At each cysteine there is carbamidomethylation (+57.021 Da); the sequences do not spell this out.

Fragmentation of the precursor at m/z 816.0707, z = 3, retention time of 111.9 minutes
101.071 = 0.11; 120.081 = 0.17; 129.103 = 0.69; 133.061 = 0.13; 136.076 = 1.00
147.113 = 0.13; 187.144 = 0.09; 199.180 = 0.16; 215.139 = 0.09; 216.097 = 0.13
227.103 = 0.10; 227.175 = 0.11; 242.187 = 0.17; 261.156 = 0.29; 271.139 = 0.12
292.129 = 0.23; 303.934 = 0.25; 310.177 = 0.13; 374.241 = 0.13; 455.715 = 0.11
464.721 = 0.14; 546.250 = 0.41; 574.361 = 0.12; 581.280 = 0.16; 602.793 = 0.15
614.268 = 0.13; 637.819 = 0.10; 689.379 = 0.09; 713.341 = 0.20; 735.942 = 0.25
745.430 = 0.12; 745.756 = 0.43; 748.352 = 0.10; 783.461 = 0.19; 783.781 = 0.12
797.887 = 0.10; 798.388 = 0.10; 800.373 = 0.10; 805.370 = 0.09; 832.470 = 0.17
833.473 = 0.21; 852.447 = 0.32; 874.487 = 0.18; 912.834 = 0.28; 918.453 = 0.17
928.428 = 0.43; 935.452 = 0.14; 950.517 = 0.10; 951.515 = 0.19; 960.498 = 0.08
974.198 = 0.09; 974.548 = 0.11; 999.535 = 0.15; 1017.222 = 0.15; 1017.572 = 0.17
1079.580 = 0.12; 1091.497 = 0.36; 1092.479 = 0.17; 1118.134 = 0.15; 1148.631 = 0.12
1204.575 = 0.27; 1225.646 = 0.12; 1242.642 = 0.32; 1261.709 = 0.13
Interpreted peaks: y(1) = 133.06, y(2) = 261.16, y(3) = 374.24, y(5) = 574.36, y(6) = 689.38, y(7) = 852.45, y(8) = 951.52, y(9) = 1079.58, y(10) = 1242.64, b(5) = 614.27, b(6) = 713.34, b(7) = 800.37, b(8) = 928.43, b(8) 2+ = 464.72, b(9) = 1091.50, b(9) 2+ = 546.25, b(10) = 1204.58, b(10) 2+ = 602.79, b(12) 2+ = 748.35, b(13) 2+ = 797.89, b(8)-H2O 2+ = 455.72, int. IL-CO = 199.18, int. SQ = 216.10, int. PE = 227.10, int. IL = 227.18, int. LK = 242.19, int. QY = 292.13, immonium Q = 101.07, immonium Y = 136.08, b(13) 2+ M+1 = 798.39
Top candidate: CRAPEVSQYIYQVYDSILKN (90%)
PTMs: only the fixed ones | Precursor mass error: -3.9 ppm | Backbone bonds with an ion: 14 of 19 | Taxon: Mus musculus

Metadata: The biological material was derived from Mus musculus. Conditions of this sample: genotype: wild type; health: healthy. Cleaved with trypsin. Note that the data were acquired on Q Exactive HF-X with HCD fragmentation.